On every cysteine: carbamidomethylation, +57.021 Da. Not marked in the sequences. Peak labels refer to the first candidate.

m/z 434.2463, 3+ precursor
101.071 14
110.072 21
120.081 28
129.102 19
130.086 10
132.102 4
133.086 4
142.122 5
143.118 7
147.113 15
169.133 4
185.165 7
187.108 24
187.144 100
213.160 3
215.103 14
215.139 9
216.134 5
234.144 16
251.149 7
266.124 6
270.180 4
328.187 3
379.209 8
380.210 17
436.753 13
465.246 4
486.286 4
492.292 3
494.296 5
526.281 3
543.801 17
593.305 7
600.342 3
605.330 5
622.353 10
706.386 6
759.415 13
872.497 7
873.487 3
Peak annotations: 147.113 y1 +K; 234.144 y2 +S; 494.296 y4 +IF; 622.353 y5 +Q; 759.415 y6 +H; 380.210 y6++; 872.497 y7 +L; 436.753 y7++; 486.286 y8++ +V; 543.801 y9++ +D; 600.342 y10++ +L; 215.139 b2 +TL; 129.102 y1-H2O; 130.086 y1-NH3; 216.134 y2-H2O; 605.330 y5-NH3; 187.144 a2; 185.165 internal-VL-CO; 187.108 internal-DV-CO; 213.160 internal-VL; 215.103 internal-DV; 251.149 internal-LH; 266.124 internal-HQ; 328.187 internal-LDV; 379.209 internal-LHQ; 465.246 internal-DVLH; 492.292 internal-LHQI; 101.071 Q immonium; 110.072 H immonium; 120.081 F immonium
Candidates, best first:
  TLDVLHQIFSK 0.99
Elemental formula: C60H97N15O17; Calculated mass: 1299.7187 Da; Bonds covered: 9 of 10; Neutral mass: 1299.717 Da

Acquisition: Source species: Homo sapiens. Sample conditions: material: peripheral blood mononuclear cell nuclear extract; treatment: none (nuclear proteome); extract: nuclear extract, FASP digest; method: label-free, SAX fractionation; fraction: SAX pH 6. The technique used to fragment the peptides was HCD.